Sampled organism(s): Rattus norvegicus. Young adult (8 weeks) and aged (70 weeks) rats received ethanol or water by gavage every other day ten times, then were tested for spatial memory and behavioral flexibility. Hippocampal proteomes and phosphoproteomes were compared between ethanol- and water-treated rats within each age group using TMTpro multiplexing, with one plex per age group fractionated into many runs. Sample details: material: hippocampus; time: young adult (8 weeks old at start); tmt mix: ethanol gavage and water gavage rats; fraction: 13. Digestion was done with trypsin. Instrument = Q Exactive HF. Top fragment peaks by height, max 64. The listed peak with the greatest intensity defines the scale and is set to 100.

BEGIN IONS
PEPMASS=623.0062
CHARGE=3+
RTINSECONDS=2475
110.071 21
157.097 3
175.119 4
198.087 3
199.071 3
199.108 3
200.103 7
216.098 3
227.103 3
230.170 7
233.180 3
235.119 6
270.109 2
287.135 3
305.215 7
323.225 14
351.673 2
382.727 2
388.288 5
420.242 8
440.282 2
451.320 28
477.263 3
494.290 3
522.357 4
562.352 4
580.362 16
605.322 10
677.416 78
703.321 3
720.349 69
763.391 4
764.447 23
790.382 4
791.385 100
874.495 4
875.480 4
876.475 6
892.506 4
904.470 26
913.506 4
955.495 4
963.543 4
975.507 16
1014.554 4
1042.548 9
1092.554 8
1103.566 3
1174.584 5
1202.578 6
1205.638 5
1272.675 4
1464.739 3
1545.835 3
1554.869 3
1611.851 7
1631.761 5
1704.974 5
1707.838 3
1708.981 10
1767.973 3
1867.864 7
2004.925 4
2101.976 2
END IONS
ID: [+304.2071]-DGQDAIAQSPEK[+304.2071]
Conf.: 99%
Next best: none close
Elemental formula: C67[13C]14H133N17[15N]4O28 | Monoisotopic mass: 1865.9980 Da | Mass error: -0.7 ppm | Explained intensity: 70% | Cleavages seen: 11 of 11 | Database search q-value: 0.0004 | Observed mass: 1865.997 Da
Peak labels: 198.087 = int QS-H2O, 199.108 = int PE-CO, 200.103 = int AQ, 216.098 = int QS, 227.103 = int PE, 287.135 = int AQS, 305.215 = cleaved tag, 382.727 = y4++, 420.242 = b1, 451.320 = y1, 477.263 = b2, 562.352 = y2-H2O, 580.362 = y2, 605.322 = b3, 677.416 = y3, 703.321 = b4-NH3, 720.349 = b4, 763.391 = a5, 764.447 = y4, 791.385 = b5, 874.495 = y5-H2O, 875.480 = y5-NH3, 876.475 = a6, 892.506 = y5, 904.470 = b6, 963.543 = y6, 975.507 = b7, 1103.566 = b8